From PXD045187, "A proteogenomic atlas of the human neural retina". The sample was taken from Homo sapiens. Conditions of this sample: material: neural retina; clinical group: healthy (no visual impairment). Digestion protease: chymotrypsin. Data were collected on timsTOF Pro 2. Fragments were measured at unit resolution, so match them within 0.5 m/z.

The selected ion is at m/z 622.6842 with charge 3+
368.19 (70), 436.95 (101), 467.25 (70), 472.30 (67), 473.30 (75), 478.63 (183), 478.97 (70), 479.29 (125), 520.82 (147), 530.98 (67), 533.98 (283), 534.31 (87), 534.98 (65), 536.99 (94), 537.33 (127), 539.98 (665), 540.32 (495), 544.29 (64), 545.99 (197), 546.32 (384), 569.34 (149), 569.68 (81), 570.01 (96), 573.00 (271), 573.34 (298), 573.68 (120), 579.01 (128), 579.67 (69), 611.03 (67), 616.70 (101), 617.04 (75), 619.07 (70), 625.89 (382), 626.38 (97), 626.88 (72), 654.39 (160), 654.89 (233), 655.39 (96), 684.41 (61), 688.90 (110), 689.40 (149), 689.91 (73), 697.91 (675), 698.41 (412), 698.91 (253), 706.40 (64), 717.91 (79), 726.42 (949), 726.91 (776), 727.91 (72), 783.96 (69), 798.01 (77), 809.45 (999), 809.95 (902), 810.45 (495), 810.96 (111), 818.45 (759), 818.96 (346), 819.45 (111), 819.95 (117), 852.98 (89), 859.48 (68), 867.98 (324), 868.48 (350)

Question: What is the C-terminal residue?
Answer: Residue: leucine or isoleucine (L/I).

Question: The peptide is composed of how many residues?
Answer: Residue count: 17.

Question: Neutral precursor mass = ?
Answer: By the relation M = (m/z − 1.00728) × 3, M is 1865.031 Da.

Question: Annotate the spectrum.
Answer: y5 = 472.30, b8²⁺ = 520.82, b4-NH3 = 537.33, b15³⁺ = 546.32, b9²⁺ = 569.34, b10²⁺ = 625.89, b11²⁺ = 654.39, b12²⁺ = 697.91, b13²⁺ = 726.42, b15²⁺ = 818.45, b16²⁺ = 867.98

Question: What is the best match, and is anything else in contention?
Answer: RKRLEVEEPLGSGPSVL, probability 99%

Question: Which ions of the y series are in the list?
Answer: y5.

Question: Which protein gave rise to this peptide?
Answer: Lamin-B2 (LMNB2, Q03252), residues 436 to 452.